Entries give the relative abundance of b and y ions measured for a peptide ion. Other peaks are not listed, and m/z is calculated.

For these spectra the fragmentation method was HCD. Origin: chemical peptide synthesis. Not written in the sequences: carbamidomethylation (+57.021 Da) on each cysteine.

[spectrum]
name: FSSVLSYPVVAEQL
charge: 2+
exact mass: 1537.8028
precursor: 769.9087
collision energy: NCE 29
     Mass intensity       ion
   132.10      1500        y1
   235.11      1400        b2
   260.16      6298        y2
   322.14      1000        b3
   389.20      1300        y3
   421.21      1300        b4
   460.24      1899        y4
   534.29      1300        b5
   559.31      2199        y5
   621.32       700        b6
   755.43      9999        y7
   784.39      1899        b7
   918.49      2099        y8
   980.51      2099        b9
  1079.58       600       b10

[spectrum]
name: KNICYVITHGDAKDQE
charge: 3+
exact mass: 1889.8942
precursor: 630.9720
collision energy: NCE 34
     Mass intensity       ion
   148.06      9999        y1
   243.15      2285        b2
   276.12      1428        y2
   356.23      1999        b3
   389.70       286    b6(2+)
   391.15       571        y3
   450.20      6568    y8(2+)
   496.77       571    b8(2+)
   500.72      2285    y9(2+)
   516.26      1999        b4
   519.24      1714        y4
   557.26      1143   y10(2+)
   565.29       571    b9(2+)
   590.28      3427        y5
   593.81       571   b10(2+)
   606.80       857   y11(2+)
   651.32      3999   b11(2+)
   679.32      4571        b5
   686.84      3141   b12(2+)
   688.33       857   y12(2+)
   705.30       857        y6
   750.89       571   b13(2+)
   762.33      5997        y7
   768.34      2285   y13(2+)
   778.39      4571        b6
   808.40       857   b14(2+)
   824.89      1428   y14(2+)
   872.43       571   b15(2+)
   891.48      1714        b7
   899.39      3427        y8
   992.52      1143        b8
  1000.43      2571        y9
  1113.52      1143       y10
  1212.59       857       y11

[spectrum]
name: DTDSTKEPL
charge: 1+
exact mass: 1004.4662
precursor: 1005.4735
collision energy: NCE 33
     Mass intensity       ion
   132.10       300        y1
   217.08       700        b2
   229.15      1300        y2
   332.11      1400        b3
   358.20       200        y3
   419.14      1000        b4
   486.29       800        y4
   520.19      1100        b5
   648.28      1000        b6
   674.37       200        y6
   777.33      9999        b7
   874.38       400        b8

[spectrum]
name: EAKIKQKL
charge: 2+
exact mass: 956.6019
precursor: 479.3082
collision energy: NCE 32
     Mass intensity       ion
   132.10      1805        y1
   260.20      6249        y2
   329.18      1666        b3
   379.27      3471    y6(2+)
   388.26      2361        y3
   413.76      7778    b7(2+)
   414.79      3332    y7(2+)
   442.27      2639        b4
   516.35      9999        y4
   629.43      6386        y5
   698.42      1666        b6
   757.53      3889        y6